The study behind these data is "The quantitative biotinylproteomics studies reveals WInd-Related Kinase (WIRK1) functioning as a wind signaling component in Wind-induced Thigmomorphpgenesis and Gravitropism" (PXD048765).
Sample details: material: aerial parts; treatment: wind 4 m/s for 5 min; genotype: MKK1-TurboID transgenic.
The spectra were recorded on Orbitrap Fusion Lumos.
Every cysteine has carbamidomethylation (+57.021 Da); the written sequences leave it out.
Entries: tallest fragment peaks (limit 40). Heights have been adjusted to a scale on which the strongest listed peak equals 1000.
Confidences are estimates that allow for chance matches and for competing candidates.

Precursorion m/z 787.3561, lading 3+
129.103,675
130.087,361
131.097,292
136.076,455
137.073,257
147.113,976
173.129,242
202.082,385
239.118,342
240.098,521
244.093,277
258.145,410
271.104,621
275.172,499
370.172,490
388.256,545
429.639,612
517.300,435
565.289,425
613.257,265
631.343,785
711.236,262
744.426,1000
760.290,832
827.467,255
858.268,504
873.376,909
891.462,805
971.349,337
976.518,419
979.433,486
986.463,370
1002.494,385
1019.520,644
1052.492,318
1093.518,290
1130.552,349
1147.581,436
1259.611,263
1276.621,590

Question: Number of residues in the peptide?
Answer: Residue count: 19.

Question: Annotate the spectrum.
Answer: 147.11 y1 +K; 275.17 y2 +Q; 388.26 y3 +L; 517.30 y4 +E; 631.34 y5 +N; 744.43 y6 +L; 891.46 y7 +M[Oxidation]; 1019.52 y8 +Q; 1147.58 y9 +Q; 1276.62 y10 +E; 202.08 b2 +SN; 711.24 b6; 858.27 b7 +M[Oxidation]; 971.35 b8 +L; 129.10 y1-18; 130.09 y1-17; 258.15 y2-17; 827.47 y7-64; 1002.49 y8-17; 1130.55 y9-17; 565.29 y9-18^2; 271.10 b3-98; 370.17 b4-98; 613.26 b6-98; 760.29 b7-98; 873.38 b8-98; 986.46 b9-98; 244.09 int DQ

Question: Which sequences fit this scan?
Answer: {"SNS[Phospho]VDQM[Oxidation]LLEQQM[Oxidation]LNELQK": "85%", "S[Phospho]NSVDQM[Oxidation]LLEQQM[Oxidation]LNELQK": "10%"}

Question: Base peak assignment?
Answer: The peak at m/z 744.426 is y6: the last 6 residues (LNELQK), charge 1+.